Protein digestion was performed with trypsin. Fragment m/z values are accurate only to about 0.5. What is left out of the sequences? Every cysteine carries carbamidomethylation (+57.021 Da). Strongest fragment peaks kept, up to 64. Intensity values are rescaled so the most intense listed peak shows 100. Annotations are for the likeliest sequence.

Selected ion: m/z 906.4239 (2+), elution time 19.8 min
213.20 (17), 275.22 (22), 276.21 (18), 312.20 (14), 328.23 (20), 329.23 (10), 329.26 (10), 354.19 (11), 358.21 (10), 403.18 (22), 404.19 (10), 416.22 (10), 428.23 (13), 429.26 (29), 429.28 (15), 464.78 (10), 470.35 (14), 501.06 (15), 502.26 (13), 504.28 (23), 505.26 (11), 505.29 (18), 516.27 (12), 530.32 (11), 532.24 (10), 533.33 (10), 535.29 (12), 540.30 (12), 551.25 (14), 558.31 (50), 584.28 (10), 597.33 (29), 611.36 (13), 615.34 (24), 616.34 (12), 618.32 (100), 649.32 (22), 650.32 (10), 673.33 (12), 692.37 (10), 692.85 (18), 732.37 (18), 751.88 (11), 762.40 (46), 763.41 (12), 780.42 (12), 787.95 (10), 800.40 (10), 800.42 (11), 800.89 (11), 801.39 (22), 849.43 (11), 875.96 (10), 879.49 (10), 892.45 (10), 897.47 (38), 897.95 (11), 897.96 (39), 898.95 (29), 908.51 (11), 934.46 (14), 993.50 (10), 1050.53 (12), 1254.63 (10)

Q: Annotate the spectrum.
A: 275.22: y2 +QK, 504.28: y4 +ND, 618.32: y5 +N, 993.50: y8 +DFL, 1050.53: y9 +G, 1254.63: y11 +GF, 692.37: y12^2 +E, 800.42: y14^2 +DT, 213.20: b2 +VI, 328.23: b3 +D, 429.26: b4 +T, 558.31: b5 +E, 615.34: b6 +G, 762.40: b7 +F, 934.46: b9 +GD, 540.30: b5-18, 597.33: b6-18, 801.39: b8-18, 530.32: a5, 897.47: precursor-18^2, 616.34: b6+i, 763.41: b7+i

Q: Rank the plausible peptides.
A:
1) VIDTEGFGDFLNNDQK (99%)